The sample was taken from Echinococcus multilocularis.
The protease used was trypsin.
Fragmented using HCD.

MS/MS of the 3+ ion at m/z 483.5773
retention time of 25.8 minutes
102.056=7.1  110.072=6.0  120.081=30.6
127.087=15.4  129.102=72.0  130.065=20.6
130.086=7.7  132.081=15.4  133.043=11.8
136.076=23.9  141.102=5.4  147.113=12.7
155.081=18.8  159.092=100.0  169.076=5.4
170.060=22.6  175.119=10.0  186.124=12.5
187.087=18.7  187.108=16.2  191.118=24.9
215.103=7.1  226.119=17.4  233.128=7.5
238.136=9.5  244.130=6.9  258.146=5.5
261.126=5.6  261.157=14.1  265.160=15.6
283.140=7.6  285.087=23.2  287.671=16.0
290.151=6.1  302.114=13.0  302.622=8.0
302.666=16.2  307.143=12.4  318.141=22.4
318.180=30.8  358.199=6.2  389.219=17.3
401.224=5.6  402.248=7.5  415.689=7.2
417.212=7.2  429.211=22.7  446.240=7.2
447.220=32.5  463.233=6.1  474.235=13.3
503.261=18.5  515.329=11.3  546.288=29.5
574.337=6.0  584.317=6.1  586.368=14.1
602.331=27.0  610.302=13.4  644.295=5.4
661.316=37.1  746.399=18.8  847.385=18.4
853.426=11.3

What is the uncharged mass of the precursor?
1447.710 Da, the result of (m/z minus 1.00728) times 3.

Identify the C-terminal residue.
K, that is, lysine.

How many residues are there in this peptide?
13 amino acid residues.

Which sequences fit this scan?
* GKGPYVWDVEGNK - confident, 99%

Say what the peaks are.
- 159.092: immonium W
- 129.102: y1-H2O
- 661.316: y6
- 447.220: y4
- 318.180: y3
- 546.288: y5
- 602.331: b6
- 136.076: immonium Y
- 429.211: y4-H2O
- 155.081: int. GP
- 503.261: b5
- 226.119: b3-NH3
- 187.108: int. DV-CO
- 127.087: int. GP-CO
- 261.157: y2
- 302.114: int. WD
- 147.113: y1
- 186.124: b2
- 130.086: y1-NH3
- 233.128: int. PY-CO
- 446.240: int. KGPY
- 417.212: int. GPYV
- 415.689: y7-NH3++
- 215.103: int. DV
- 102.056: immonium E
- 244.130: y2-NH3
- 584.317: b6-H2O
- 574.337: a6
- 261.126: int. PY
- 644.295: y6-NH3
Apparently also in the isolation window: IGSVFGVC(cam)K, 2+, precursor 483.76. Ions: b3 258.146, y2 307.143, y4 463.233, y5 610.302, y8 853.426